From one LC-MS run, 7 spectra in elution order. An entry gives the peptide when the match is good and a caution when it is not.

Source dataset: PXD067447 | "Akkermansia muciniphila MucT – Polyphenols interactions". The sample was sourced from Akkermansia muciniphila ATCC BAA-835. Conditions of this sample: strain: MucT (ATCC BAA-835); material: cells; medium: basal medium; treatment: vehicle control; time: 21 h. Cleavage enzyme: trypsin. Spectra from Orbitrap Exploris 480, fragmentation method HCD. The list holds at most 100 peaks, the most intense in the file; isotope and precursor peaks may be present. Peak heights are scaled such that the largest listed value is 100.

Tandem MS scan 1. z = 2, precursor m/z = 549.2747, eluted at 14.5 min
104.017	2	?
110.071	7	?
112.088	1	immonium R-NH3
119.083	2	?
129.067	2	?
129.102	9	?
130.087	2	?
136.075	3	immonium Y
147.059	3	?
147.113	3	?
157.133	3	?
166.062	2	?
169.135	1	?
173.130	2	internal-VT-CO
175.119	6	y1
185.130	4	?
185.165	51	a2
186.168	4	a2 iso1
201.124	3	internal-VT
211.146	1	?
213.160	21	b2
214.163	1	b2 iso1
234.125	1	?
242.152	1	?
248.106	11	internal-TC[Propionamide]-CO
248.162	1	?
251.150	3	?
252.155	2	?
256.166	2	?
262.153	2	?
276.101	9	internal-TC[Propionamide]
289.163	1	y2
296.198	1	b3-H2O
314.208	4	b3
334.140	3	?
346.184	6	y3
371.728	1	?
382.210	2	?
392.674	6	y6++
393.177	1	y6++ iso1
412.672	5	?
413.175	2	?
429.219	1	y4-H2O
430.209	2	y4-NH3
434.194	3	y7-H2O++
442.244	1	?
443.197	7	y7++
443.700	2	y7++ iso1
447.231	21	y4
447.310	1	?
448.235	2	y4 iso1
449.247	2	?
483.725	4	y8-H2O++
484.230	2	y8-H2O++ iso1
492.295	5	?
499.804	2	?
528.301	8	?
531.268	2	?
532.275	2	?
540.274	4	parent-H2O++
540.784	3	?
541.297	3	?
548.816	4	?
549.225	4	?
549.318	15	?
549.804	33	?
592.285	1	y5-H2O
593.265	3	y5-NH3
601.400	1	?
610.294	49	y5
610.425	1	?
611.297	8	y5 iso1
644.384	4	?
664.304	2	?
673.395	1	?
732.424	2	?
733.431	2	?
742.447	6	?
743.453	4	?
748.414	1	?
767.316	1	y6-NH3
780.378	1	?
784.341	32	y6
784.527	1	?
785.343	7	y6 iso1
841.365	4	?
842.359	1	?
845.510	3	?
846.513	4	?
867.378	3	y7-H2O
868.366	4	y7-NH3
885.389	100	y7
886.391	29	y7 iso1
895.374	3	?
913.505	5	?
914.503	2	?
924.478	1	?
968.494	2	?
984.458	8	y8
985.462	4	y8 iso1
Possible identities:
  LVTC[Propionamide]YTGNR (0.90)
Calculated monoisotopic mass: 1096.5335 Da | Intensity explained: 68% | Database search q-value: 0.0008 | Protein: protein-tyrosine-phosphatase (Amuc_1697, B2UM71) | Species: Akkermansia muciniphila

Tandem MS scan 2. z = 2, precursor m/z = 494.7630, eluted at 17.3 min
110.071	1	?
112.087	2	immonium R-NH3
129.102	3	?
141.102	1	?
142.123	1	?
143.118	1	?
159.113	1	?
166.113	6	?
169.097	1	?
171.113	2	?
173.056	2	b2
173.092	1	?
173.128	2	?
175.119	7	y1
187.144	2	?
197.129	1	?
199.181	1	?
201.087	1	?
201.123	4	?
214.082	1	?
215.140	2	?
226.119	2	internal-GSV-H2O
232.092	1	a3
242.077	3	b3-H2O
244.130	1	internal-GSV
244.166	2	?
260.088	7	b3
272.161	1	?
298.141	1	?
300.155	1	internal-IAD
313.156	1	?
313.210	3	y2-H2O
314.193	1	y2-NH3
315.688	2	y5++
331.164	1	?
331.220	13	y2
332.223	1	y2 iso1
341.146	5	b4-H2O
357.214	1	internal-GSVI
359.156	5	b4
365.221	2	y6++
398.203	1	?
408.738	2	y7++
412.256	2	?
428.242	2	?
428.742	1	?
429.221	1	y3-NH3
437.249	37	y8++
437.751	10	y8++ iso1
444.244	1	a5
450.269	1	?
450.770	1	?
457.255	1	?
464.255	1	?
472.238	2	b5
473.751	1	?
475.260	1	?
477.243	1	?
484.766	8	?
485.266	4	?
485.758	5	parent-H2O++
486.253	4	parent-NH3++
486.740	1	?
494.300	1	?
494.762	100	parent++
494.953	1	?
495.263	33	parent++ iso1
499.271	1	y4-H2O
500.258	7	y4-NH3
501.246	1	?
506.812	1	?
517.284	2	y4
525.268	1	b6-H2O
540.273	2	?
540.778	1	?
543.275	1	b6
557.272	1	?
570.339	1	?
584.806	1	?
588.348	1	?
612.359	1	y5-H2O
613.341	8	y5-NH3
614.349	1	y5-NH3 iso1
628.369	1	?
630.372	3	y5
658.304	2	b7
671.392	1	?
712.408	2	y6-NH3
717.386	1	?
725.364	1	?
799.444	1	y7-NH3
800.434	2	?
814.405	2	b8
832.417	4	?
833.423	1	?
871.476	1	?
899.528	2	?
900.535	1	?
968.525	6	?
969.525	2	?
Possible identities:
  DGSVIADRR (0.99)
Calculated monoisotopic mass: 987.5098 Da | Intensity explained: 76% | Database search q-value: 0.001 | Protein: Peptidase M42 family protein (Amuc_0867, B2UQG5) | Species: Akkermansia muciniphila

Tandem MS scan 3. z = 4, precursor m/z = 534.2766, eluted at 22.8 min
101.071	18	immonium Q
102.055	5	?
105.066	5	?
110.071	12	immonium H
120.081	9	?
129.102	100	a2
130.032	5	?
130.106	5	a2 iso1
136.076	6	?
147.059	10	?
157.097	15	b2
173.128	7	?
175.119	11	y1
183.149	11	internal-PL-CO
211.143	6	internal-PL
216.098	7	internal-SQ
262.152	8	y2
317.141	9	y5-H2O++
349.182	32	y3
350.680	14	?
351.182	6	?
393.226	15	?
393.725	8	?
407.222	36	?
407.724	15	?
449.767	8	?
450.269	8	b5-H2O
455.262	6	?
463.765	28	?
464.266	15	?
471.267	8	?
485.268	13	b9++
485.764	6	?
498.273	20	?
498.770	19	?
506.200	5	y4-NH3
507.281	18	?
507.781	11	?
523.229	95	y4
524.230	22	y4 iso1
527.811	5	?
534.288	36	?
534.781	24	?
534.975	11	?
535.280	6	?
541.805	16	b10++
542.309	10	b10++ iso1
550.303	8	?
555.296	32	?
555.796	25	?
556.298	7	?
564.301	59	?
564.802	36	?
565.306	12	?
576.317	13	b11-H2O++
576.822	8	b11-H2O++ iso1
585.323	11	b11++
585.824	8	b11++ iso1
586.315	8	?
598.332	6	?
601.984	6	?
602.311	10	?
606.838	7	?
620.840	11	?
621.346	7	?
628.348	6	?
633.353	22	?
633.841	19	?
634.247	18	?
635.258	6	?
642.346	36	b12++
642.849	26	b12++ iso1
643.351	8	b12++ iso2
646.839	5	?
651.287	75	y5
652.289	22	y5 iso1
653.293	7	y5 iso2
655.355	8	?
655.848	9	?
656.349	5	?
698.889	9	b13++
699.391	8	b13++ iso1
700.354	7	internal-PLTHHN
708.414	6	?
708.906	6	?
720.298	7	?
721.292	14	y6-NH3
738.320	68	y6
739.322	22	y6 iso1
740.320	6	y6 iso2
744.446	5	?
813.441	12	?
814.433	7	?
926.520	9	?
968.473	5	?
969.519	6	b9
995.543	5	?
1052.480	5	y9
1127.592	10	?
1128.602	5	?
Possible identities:
  GVPLTHHNLLSNISQC[Propionamide]SSR (0.90)
Calculated monoisotopic mass: 2133.0749 Da | Intensity explained: 50% | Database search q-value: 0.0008 | Protein: AMP-dependent synthetase and ligase (Amuc_1720, B2UMI2) | Species: Akkermansia muciniphila

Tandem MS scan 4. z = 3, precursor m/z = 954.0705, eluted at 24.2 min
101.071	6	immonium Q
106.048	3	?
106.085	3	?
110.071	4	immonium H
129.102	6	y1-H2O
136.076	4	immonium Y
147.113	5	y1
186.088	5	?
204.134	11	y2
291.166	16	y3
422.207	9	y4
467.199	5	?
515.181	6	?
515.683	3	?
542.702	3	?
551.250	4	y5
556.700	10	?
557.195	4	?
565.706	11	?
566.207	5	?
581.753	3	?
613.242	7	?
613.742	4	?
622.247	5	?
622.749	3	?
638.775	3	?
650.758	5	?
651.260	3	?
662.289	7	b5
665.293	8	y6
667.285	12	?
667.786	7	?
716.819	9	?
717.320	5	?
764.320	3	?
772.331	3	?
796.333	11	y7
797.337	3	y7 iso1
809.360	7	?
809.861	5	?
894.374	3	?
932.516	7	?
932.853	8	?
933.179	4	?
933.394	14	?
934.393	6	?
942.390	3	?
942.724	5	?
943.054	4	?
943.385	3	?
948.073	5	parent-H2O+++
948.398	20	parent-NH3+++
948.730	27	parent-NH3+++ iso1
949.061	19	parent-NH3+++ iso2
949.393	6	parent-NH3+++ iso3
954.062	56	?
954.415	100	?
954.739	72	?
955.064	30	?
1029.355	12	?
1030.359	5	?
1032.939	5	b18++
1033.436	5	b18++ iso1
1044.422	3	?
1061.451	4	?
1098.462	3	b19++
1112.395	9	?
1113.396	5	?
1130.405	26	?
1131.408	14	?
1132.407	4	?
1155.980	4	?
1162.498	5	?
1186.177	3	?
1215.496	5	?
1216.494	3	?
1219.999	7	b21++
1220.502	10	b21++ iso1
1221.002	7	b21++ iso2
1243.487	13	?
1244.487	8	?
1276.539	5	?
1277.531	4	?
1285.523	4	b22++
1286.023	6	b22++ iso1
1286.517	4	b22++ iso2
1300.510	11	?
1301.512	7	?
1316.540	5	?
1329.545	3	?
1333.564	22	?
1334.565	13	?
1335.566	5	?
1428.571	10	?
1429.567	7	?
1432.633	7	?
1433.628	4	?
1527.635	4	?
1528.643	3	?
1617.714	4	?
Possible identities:
  RFNEDCYCT[Dehydrated]IGQVGNTQH[Oxidation]MNEMSGK (0.35)

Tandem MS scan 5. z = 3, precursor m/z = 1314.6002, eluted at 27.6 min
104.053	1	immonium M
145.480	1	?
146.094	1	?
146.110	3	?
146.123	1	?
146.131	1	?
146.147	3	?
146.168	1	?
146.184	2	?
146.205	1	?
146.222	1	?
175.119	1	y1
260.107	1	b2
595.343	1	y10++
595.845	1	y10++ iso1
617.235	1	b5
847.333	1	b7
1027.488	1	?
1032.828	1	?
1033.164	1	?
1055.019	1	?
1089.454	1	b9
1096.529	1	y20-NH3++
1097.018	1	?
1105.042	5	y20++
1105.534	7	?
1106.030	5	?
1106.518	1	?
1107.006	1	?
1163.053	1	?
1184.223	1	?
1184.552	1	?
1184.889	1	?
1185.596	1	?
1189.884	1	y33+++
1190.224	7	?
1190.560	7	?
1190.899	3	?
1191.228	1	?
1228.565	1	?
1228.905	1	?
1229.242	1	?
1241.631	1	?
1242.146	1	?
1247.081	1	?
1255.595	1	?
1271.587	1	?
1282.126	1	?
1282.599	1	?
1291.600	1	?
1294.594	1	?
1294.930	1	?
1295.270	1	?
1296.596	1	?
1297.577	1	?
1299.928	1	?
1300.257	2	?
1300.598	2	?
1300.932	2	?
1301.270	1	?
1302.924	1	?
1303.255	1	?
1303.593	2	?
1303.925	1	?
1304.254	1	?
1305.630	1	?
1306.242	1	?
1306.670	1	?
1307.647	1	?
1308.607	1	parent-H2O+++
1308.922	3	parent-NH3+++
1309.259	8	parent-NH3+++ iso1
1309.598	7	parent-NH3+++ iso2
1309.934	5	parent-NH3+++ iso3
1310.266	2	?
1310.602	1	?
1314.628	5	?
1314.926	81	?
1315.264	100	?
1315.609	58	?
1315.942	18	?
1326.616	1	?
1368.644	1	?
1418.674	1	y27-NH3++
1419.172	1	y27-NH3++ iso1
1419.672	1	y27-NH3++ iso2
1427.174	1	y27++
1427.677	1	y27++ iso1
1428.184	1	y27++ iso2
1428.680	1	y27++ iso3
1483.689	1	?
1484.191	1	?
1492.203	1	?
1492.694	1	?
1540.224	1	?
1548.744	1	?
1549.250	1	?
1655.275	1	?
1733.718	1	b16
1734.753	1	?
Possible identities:
  MQDNQTELETTAAANDTSCS[Dehydrated]CP[Oxidation]SARELAVTRFQQAR (0.40)

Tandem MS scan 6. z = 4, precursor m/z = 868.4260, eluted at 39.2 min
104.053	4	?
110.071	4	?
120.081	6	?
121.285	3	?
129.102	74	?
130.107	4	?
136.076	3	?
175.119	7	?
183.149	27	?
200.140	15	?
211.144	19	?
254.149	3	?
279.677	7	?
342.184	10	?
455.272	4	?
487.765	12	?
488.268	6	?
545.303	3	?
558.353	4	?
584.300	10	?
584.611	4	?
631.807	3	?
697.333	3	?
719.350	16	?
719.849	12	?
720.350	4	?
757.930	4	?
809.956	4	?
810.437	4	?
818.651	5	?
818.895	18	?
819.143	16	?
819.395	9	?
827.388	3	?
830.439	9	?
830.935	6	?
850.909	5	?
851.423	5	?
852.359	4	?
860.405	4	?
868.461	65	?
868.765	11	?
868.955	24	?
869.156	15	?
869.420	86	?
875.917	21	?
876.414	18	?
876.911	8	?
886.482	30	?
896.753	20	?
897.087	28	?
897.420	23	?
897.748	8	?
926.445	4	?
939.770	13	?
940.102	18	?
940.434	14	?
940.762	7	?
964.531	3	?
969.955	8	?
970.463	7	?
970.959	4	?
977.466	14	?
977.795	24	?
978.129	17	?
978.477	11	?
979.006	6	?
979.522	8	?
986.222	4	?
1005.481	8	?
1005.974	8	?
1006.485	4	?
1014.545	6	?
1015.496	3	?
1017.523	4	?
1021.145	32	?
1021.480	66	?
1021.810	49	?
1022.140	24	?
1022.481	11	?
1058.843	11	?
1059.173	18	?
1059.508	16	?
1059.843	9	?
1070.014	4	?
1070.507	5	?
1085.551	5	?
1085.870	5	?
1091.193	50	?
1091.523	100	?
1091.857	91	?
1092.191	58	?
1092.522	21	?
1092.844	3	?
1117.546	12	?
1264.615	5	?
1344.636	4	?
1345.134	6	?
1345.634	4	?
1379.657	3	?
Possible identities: unknown

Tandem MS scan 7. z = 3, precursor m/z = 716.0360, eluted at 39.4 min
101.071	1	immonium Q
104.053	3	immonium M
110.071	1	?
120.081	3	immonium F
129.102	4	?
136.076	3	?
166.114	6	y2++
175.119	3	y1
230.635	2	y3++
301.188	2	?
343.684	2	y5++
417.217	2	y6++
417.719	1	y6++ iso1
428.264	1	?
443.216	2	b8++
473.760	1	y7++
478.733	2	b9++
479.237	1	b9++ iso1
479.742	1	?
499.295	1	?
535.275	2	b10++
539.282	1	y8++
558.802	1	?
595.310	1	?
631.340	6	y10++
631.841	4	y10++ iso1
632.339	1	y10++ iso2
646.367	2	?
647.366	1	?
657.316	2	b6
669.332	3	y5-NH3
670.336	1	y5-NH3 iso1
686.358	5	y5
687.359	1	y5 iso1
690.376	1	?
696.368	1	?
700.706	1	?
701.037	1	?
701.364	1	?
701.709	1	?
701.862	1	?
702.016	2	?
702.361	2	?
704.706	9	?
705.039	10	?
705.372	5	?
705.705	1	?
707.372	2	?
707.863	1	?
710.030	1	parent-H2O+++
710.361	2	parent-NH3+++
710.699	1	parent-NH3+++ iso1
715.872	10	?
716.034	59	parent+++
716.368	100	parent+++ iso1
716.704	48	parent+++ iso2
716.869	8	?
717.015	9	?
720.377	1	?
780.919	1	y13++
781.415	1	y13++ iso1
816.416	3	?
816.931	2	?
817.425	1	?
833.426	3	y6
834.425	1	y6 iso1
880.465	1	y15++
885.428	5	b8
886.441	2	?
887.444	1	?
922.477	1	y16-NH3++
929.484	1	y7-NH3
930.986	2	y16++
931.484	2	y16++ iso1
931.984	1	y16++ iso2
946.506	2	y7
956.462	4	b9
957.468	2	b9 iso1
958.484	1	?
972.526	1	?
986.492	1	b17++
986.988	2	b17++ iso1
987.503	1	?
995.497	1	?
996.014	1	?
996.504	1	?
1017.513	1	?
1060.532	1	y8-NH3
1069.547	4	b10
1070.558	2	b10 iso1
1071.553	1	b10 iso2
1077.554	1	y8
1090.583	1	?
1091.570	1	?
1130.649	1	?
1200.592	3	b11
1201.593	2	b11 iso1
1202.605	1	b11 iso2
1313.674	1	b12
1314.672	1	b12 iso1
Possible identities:
  [Delta:H(2)C(2)]-CRTQAALDALMIFPEERR (0.60)